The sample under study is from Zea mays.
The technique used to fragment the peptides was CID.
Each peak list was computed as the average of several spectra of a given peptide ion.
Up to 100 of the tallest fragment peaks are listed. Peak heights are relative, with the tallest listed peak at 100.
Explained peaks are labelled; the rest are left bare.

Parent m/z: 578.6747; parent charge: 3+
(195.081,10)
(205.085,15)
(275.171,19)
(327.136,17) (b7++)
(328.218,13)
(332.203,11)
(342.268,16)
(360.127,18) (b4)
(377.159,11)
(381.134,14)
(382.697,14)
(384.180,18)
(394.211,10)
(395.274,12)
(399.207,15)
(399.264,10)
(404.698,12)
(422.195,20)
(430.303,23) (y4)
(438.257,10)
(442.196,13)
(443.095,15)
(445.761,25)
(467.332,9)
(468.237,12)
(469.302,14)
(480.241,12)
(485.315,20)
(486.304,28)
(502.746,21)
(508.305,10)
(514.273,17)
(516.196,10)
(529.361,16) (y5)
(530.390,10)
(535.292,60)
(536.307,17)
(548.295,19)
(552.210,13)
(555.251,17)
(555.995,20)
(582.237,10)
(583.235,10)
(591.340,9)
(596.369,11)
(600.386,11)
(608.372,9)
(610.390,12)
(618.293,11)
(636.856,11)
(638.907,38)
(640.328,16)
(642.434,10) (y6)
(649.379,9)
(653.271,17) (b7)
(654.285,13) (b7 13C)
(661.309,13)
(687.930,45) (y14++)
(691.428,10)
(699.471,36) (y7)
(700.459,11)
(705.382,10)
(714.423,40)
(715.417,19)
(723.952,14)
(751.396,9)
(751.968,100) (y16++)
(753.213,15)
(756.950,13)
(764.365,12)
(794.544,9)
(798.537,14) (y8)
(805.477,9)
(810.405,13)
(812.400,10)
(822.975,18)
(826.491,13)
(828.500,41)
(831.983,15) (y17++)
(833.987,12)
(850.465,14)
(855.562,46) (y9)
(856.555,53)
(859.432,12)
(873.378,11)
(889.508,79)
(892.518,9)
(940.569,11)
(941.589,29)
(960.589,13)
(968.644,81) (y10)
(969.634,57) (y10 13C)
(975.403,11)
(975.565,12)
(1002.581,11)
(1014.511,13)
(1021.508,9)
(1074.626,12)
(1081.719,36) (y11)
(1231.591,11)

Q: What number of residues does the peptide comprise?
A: Its length is 18 residues.

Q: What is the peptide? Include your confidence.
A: AC(cam)GAVGHILGVGIVLGLK
P(correct): 99%
Other possibilities: -